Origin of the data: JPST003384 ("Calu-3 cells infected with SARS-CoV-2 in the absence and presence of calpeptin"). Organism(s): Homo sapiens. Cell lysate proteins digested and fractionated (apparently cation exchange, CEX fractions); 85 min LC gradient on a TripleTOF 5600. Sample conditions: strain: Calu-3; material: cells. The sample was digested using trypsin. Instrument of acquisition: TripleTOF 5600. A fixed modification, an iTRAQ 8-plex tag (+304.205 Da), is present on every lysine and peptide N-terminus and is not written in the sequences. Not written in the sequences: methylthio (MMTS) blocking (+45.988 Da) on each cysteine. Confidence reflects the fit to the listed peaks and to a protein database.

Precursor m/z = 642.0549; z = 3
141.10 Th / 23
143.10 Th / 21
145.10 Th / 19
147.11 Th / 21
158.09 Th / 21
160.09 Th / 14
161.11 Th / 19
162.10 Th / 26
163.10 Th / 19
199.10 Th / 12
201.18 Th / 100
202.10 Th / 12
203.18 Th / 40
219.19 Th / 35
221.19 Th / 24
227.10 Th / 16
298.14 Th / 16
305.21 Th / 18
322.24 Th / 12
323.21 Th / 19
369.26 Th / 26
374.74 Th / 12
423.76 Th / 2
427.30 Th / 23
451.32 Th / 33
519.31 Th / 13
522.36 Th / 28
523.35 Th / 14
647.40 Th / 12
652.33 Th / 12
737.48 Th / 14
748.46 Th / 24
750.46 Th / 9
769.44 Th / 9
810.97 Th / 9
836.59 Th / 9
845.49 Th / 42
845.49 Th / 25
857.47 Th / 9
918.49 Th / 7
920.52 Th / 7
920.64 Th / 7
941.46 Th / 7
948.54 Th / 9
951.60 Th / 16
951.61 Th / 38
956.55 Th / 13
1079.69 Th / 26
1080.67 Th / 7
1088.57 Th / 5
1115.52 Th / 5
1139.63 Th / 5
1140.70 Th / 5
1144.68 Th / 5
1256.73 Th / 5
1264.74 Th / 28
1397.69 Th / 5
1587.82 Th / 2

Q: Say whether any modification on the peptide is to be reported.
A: Modifications to report: none.

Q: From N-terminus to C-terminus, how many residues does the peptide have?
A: Its length is 9 residues.

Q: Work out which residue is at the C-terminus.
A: K, lysine.

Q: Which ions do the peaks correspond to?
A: 951.61 (b3) | 451.32 (y1) | 522.36 (y2) | 1079.69 (b4) | 369.26 (b1^2) | 845.49 (y5) | 748.46 (y4) | 298.14 (internal PEA) | 956.55 (y6-NH3) | 836.59 (b2) | 1088.57 (y7) | 1256.73 (b6-NH3)

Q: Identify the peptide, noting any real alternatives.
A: KVDQPPEAK (90%)

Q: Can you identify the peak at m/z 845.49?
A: m/z 845.49 is due to y5, that is, the last 5 residues (PPEAK), charge 1+.

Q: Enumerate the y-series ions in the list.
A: y1, y2, y4, y5 and y7.

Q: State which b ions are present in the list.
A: b1, b2, b3 and b4.

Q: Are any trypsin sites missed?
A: n = 1; after K1.